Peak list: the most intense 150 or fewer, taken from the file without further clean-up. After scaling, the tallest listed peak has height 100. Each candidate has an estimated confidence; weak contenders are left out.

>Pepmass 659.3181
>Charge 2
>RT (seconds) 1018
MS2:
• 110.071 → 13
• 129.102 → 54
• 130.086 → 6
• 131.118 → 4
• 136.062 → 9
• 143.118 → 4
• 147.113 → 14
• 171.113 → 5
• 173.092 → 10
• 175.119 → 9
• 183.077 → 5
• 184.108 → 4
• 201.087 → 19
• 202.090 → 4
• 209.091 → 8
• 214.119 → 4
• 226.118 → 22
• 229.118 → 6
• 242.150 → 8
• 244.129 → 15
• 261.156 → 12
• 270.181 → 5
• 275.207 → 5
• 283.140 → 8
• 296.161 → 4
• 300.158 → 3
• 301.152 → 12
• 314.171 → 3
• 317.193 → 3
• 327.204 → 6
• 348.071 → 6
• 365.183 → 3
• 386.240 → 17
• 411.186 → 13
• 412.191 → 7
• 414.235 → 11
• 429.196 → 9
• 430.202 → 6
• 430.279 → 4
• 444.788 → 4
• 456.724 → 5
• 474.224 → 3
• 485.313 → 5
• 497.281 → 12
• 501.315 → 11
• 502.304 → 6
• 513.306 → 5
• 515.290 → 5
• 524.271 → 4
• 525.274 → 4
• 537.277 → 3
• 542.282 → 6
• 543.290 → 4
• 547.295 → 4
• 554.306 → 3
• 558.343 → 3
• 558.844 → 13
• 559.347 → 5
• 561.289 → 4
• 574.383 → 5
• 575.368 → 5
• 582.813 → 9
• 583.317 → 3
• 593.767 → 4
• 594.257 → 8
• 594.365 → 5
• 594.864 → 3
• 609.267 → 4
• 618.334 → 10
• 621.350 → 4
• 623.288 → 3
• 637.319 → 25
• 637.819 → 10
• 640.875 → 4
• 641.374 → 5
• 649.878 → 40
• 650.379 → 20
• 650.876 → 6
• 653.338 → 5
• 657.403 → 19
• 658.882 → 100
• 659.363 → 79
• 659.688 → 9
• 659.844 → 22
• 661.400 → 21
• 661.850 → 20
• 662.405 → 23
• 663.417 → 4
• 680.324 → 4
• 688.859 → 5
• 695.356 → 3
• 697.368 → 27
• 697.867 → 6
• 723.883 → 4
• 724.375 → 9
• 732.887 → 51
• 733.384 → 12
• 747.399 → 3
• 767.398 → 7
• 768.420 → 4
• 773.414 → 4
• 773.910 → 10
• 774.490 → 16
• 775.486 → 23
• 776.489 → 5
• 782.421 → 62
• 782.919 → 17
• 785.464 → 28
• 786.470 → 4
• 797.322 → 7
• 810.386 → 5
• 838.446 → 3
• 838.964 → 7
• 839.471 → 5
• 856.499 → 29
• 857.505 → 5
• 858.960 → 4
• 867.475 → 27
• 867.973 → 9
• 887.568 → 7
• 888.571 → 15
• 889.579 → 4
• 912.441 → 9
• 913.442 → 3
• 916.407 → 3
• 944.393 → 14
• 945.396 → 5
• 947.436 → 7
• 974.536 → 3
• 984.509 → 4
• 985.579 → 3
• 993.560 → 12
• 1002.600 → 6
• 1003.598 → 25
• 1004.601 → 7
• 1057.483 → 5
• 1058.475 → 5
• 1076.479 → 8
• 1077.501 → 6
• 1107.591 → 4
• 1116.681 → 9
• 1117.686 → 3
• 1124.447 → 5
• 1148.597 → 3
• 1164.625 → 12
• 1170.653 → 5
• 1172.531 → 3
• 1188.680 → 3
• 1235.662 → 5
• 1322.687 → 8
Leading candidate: IQEHDCAFINK
Posterior probability: 90%
Modified residues: none; Formula: C57H88N16O18S; Cleavages seen: 8 of 10; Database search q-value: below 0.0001; Source protein: Beta-lactamase domain protein (Amuc_0238, B2UMD2); Position in protein: 103-113; Observed mass: 1316.622 Da; Stretches of unproven order: I1-Q2, C6-A7
Fragment matches: 129.10 y1-H2O | 244.13 y2-NH3 | 944.39 b8 | 147.11 y1 | 110.07 imm(H) | 261.16 y2 | 1076.48 y9 | 242.15 b2 | 594.26 y10-NH3++ | 947.44 y8 | 797.32 b7 | 130.09 y1-NH3 | 1058.48 y9-H2O | 810.39 y7 | 1057.48 b9 | 945.40 b8 isotope | 593.77 y10-H2O++ | 474.22 y8++ | 695.36 y6 | 623.29 b5
Apparently also in the isolation window: DKGIVAASAGNHAQGVALAAR, 3+, precursor 659.69. Ions: 175.12 y1 | 301.15 b3 | 317.19 y3 | 414.24 b4 | 430.28 y4 | 501.32 y5 | 513.31 b5 | 657.40 y7 | 785.46 y8 | 856.50 y9 | 984.51 b11 | 993.56 y10 | 1164.63 y12 | 1235.66 y13 | 1322.69 y14

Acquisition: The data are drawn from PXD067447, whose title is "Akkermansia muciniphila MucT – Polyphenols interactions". The sample was sourced from Akkermansia muciniphila ATCC BAA-835. Sample conditions: strain: MucT (ATCC BAA-835); material: cells; medium: basal medium; treatment: vehicle control; time: 12 h. Digestion was done with trypsin. Note that the data were acquired on Orbitrap Exploris 480 with HCD fragmentation.